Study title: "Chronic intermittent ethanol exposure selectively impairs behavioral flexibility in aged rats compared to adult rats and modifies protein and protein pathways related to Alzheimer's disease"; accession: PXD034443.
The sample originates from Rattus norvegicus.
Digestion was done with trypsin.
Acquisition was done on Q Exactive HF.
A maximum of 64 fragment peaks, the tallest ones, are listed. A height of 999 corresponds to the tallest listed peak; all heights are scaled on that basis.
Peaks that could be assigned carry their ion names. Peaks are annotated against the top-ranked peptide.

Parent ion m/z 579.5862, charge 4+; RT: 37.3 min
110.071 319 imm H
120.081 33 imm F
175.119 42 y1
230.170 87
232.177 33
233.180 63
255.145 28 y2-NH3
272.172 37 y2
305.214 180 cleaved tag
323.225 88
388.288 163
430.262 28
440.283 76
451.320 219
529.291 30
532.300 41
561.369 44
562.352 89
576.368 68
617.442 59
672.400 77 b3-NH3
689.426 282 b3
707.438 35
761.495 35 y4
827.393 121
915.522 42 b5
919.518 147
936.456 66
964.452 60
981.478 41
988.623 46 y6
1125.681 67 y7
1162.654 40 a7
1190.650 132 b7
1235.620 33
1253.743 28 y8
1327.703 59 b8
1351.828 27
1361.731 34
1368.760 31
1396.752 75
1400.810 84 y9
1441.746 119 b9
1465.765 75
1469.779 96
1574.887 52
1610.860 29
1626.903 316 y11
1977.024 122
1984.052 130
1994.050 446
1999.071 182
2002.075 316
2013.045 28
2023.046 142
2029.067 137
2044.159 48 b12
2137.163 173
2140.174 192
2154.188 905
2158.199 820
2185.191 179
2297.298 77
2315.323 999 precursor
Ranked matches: {"[TMTpro]-LRDPEFQHNIGK[TMTpro]PR": "firm, 99%"}
Precursor mass error: +0.1 ppm; Matched intensity: 34%; Backbone bonds with an ion: 9 of 13; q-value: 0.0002; Source protein: Nuclear protein MDM1 (Mdm1, Q5PQN4); Protein's organism: Rattus norvegicus; Neutral mass: 2314.316 Da